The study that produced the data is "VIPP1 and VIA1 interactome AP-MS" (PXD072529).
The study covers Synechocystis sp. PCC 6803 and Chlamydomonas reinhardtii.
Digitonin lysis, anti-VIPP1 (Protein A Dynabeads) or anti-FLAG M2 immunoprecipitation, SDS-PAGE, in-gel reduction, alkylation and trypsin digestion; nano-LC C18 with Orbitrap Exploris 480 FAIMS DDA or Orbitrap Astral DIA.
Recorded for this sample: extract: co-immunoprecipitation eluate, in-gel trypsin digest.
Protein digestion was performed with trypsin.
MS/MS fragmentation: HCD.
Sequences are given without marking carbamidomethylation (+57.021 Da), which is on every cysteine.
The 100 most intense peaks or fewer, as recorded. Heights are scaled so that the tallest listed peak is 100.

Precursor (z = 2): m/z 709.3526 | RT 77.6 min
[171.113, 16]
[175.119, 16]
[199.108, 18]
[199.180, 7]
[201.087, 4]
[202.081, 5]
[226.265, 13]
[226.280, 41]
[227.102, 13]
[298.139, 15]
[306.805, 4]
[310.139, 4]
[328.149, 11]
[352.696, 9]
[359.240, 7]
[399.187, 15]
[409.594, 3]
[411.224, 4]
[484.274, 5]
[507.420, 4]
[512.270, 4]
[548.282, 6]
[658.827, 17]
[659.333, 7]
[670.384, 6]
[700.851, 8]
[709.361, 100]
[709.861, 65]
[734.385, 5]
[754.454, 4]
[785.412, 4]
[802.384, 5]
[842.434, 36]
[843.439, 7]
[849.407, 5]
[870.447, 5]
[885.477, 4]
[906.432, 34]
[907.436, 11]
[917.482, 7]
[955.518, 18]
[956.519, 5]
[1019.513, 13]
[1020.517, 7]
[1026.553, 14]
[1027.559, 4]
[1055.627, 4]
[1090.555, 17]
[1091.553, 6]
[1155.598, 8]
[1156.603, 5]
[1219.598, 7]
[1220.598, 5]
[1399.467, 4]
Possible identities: {"TPEALGDM[+15.9949]LDALR": 0.99}
Formula: C59H100N16O22S
Share of listed intensity explained: 56%
Backbone bonds with an ion: 9 of 12
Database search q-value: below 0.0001
Taxon: Chlamydomonas reinhardtii
Observed mass: 1416.691 Da
Order not fixed by the main ion series: M8-D10, A11-L12
Identified fragments:
842.43,y8-64
906.43,y8
199.11,b2
955.52,y9-64
658.83,y12^2
1090.56,y10
171.11,a2
175.12,y1
298.14,internal PEA
399.19,b4
1026.55,y10-64
227.10,internal PE
1019.51,y9
907.44,y8+i
328.15,b3
1155.60,y11-64
659.33,y12^2+i
359.24,y3
1219.60,y11
843.44,y8-64+i
1020.52,y9+i
670.38,y6-64
1091.55,y10+i
734.39,y6
484.27,a5
956.52,y9-64+i
1156.60,y11-64+i
849.41,y7
1220.60,y11+i
512.27,b5
411.22,internal PEAL
785.41,y7-64
201.09,internal EA
310.14,b3-18
1027.56,y10-64+i